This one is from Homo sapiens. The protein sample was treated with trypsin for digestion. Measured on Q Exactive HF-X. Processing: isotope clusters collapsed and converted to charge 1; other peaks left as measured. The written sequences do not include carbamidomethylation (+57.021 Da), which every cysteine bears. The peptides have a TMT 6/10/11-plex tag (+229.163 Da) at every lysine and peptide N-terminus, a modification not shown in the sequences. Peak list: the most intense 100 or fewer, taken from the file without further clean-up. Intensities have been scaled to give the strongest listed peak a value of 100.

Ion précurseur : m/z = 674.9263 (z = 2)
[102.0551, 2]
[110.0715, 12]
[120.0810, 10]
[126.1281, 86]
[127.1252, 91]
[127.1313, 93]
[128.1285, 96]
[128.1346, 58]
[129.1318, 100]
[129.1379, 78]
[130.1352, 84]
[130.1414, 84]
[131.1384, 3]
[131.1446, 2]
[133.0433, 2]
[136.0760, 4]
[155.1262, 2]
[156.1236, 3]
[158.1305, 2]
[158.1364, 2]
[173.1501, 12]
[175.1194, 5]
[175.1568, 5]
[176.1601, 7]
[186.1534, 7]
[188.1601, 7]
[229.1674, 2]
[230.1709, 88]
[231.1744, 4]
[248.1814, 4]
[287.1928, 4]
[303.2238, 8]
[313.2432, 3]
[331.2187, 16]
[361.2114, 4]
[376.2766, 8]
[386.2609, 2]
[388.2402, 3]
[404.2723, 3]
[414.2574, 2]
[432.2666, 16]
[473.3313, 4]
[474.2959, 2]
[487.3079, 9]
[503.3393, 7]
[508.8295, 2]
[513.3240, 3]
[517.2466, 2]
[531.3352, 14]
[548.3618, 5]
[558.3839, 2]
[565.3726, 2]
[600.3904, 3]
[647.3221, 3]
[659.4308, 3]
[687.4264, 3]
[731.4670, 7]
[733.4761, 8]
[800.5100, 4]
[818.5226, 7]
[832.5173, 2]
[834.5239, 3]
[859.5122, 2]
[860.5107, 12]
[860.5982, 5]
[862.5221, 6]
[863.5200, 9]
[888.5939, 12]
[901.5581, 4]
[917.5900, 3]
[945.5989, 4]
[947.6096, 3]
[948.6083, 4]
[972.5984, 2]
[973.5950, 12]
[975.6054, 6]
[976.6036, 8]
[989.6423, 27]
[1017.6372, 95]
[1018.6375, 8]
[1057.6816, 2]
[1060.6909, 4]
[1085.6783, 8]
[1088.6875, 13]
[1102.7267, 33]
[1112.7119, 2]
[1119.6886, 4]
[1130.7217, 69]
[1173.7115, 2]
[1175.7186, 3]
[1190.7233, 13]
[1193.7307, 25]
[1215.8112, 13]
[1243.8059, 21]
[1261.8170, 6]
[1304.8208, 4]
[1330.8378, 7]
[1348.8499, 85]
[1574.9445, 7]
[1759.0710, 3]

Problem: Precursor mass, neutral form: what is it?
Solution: 1347.838 Da, from (m/z − 1.00728) × 2.

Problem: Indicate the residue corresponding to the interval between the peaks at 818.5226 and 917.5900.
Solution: gap=99.0674; residue=valine (V); residue mass=99.0684

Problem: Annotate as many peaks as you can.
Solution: immonium E = 102.0551, tag reporter = 126.1281, tag reporter = 127.1252, tag reporter = 127.1313, tag reporter = 128.1285, tag reporter = 128.1346, tag reporter = 129.1318, tag reporter = 129.1379, tag reporter = 130.1352, tag reporter = 130.1414, tag reporter = 131.1384, tag reporter = 131.1446, whole tag = 230.1709, whole tag isotope = 231.1744, a1 = 303.2238, b1 = 331.2187, a2 = 404.2723, b2-H2O = 414.2574, b2 = 432.2666, a3 = 503.3393, b3-H2O = 513.3240, b3 = 531.3352, int. TVK = 558.3839, int. KEL = 600.3904, int. TVKE = 687.4264, y5-H2O = 800.5100, y5 = 818.5226, a4 = 860.5982, b4 = 888.5939, y6 = 917.5900, a5 = 989.6423, b5 = 1017.6372, b5 isotope = 1018.6375, a6 = 1102.7267, b6-H2O = 1112.7119, b6 = 1130.7217, a7 = 1215.8112, b7 = 1243.8059, p = 1348.8499

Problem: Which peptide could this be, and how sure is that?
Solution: TTVKELIS
Probability correct: 0.99

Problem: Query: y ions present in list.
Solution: y5 and y6.

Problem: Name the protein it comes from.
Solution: Protein DEK (DEK, P35659), residues 368 to 375.

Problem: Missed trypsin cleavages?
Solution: 1; cleavage was missed after K4.

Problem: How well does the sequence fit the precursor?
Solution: The calculated m/z equals 674.9262; accordingly, the error equals +0.1 ppm.